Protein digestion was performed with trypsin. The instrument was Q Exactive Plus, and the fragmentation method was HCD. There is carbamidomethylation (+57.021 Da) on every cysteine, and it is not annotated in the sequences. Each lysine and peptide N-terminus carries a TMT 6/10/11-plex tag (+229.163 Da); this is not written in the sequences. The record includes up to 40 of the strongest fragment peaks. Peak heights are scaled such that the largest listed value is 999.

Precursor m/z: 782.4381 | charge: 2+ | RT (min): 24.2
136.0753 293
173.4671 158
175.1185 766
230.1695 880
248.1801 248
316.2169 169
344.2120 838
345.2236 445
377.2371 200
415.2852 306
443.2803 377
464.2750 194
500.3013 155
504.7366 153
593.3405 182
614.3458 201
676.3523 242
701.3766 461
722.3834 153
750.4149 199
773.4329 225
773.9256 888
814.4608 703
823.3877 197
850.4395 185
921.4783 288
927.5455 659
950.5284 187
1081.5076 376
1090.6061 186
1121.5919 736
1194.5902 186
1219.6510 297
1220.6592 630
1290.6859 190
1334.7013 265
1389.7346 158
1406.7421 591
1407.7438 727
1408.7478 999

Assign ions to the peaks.
* 175.1185 = y1
* 345.2236 = y3
* 750.4149 = y6
* 950.5284 = y8
* 1121.5919 = y10
* 1220.6592 = y11
* 344.2120 = b1
* 443.2803 = b2
* 500.3013 = b3
* 614.3458 = b4
* 701.3766 = b5
* 814.4608 = b6
* 927.5455 = b7
* 1090.6061 = b8
* 1219.6510 = b9
* 1290.6859 = b10
* 316.2169 = a1
* 415.2852 = a2
* 773.4329 = parent-H2O(2+)
* 773.9256 = parent-NH3(2+)
* 136.0753 = Imm-Y
* 230.1695 = intact tag

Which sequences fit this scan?
NVGNSILYEAVR
How sure: 0.99
Lower-ranked matches: none

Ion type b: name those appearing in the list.
b1, b2, b3, b4, b5, b6, b7, b8, b9 and b10.

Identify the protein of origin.
AP-1 complex subunit gamma (CTHT_0067850, G0SGW9, Chaetomium thermophilum), residues 288 to 299.